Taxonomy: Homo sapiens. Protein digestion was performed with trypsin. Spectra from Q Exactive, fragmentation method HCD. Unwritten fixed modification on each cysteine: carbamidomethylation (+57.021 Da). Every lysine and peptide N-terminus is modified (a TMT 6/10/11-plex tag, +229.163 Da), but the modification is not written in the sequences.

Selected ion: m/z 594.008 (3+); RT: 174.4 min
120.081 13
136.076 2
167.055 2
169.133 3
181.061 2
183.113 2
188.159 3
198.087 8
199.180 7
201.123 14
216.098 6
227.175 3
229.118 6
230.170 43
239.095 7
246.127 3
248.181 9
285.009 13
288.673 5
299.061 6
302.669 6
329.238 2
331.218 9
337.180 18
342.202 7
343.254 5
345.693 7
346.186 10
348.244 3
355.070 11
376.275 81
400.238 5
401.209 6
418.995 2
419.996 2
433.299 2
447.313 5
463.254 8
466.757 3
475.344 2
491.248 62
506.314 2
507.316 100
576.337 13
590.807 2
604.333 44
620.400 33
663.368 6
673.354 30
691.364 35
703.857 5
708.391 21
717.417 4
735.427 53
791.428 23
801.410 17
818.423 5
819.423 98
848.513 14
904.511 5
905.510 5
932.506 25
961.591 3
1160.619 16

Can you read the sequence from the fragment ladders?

Neutral mass 1779.002 Da (precursor m/z 594.008, 3+).

y series read C-terminus first; origin at water plus a proton (19.018):
y1 376.275: +357.257 = K(+229.16)
y2 507.316: +131.041 = M
y3 620.400: +113.084 = L/I
y4 735.427: +115.027 = D
y5 848.513: +113.086 = L/I
y6 961.591: +113.078 = L/I
From the last y ion to the intact peptide (MH+): 818.42 = a gap (residues unknown)

b ladder from the N-terminus, baseline proton = 1.007:
b1 331.218: +330.211 = T with the terminal +229.16
b2 491.248: +160.030 = C(+57.02)
b3 604.333: +113.085 = L/I
b4 691.364: +87.031 = S
b5 819.423: +128.059 = Q
b6 932.506: +113.083 = L/I
b8 1160.619: +228.113 = a gap, perhaps D + L/I, or E + V, or M + P
Gap from the last b ion to MH+ - H2O: 601.38 = a gap (residues unknown)

Answer: the peptide is TCLSQLLDIMK, with calculated mass 1779.004 Da. The steps do not tell L from I, so the letters chosen there are not shown by the ladders.

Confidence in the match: very high, 99%
Annotation:
mz,ion
376.275,y(1)
507.316,y(2)
620.400,y(3)
735.427,y(4)
848.513,y(5)
961.591,y(6)
331.218,b(1)
491.248,b(2)
604.333,b(3)
691.364,b(4)
819.423,b(5)
932.506,b(6)
1160.619,b(8)
717.417,y(4)-H2O
673.354,b(4)-H2O
801.410,b(5)-H2O
463.254,a(2)
576.337,a(3)
663.368,a(4)
791.428,a(5)
904.511,a(6)
183.113,internal LS-H2O
198.087,internal SQ-H2O
199.180,internal LL-CO
201.123,internal LS
216.098,internal SQ
227.175,internal LL
229.118,internal LD
342.202,internal LLD
230.170,intact tag
905.510,a(6)+i